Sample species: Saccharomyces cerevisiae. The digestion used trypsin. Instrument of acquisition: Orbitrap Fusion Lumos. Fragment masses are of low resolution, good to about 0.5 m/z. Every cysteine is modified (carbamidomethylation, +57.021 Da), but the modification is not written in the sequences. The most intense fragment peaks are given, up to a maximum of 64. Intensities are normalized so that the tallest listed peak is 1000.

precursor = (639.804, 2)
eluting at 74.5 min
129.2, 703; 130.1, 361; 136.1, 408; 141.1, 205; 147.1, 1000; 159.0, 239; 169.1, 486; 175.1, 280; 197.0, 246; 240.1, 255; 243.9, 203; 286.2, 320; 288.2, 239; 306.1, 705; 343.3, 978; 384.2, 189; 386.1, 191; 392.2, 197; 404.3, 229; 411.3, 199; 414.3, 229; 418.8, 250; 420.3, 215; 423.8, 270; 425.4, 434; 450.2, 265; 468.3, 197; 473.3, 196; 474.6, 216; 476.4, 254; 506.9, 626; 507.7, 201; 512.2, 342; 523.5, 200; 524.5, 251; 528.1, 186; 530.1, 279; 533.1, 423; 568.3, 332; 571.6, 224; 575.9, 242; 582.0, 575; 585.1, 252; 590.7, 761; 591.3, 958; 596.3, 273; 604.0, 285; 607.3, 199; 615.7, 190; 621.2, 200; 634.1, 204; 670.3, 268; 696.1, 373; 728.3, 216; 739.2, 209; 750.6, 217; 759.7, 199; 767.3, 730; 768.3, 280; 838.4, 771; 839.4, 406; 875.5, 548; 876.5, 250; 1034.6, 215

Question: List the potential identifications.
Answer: S(ph)VHFDQAAPVK - 0.99

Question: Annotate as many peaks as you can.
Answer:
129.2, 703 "y1-18"; 130.1, 361 "?"; 136.1, 408 "?"; 141.1, 205 "?"; 147.1, 1000 "y1"; 159.0, 239 "?"; 169.1, 486 "b2-98"; 175.1, 280 "?"; 197.0, 246 "?"; 240.1, 255 "?"; 243.9, 203 "?"; 286.2, 320 "?"; 288.2, 239 "?"; 306.1, 705 "b3-98"; 343.3, 978 "y3"; 384.2, 189 "b7-98^2"; 386.1, 191 "b3-18"; 392.2, 197 "?"; 404.3, 229 "b3"; 411.3, 199 "?"; 414.3, 229 "y4"; 418.8, 250 "?"; 420.3, 215 "?"; 423.8, 270 "?"; 425.4, 434 "?"; 450.2, 265 "?"; 468.3, 197 "y5-17 or b9-98^2"; 473.3, 196 "?"; 474.6, 216 "?"; 476.4, 254 "?"; 506.9, 626 "y9^2"; 507.7, 201 "?"; 512.2, 342 "?"; 523.5, 200 "?"; 524.5, 251 "?"; 528.1, 186 "?"; 530.1, 279 "?"; 533.1, 423 "b4-18"; 568.3, 332 "b5-98"; 571.6, 224 "?"; 575.9, 242 "?"; 582.0, 575 "?"; 585.1, 252 "?"; 590.7, 761 "parent-98^2"; 591.3, 958 "?"; 596.3, 273 "y6-17"; 604.0, 285 "?"; 607.3, 199 "?"; 615.7, 190 "?"; 621.2, 200 "?"; 634.1, 204 "?"; 670.3, 268 "?"; 696.1, 373 "?"; 728.3, 216 "y7"; 739.2, 209 "?"; 750.6, 217 "?"; 759.7, 199 "?"; 767.3, 730 "b7-98"; 768.3, 280 "b7-98 iso1"; 838.4, 771 "b8-98"; 839.4, 406 "b8-98 iso1"; 875.5, 548 "y8"; 876.5, 250 "y8 iso1"; 1034.6, 215 "b10-98"

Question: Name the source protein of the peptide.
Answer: GLC7-interacting protein 2 (GIP2, P40036), residues 221 to 231.